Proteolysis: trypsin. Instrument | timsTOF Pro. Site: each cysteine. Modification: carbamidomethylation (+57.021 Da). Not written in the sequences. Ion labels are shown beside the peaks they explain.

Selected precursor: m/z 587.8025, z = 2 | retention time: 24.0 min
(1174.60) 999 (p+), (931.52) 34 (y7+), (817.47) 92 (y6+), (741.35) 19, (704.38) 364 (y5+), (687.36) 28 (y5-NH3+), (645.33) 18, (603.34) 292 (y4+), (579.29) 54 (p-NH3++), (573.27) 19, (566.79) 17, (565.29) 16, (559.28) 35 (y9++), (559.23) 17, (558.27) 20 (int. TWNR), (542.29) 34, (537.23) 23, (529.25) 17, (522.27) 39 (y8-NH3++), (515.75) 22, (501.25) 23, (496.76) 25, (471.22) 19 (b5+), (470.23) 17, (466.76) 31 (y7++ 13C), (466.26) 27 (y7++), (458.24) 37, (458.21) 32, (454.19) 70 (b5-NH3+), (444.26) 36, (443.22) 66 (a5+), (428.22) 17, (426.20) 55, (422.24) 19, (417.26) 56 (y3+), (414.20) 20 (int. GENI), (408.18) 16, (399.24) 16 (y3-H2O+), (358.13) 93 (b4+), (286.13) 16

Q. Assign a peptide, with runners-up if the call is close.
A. GGENITWNRK (0.99)

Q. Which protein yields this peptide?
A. SusC-like TonB-dependent receptor (Fjoh_0403, A5FMY7), residues 463 to 472.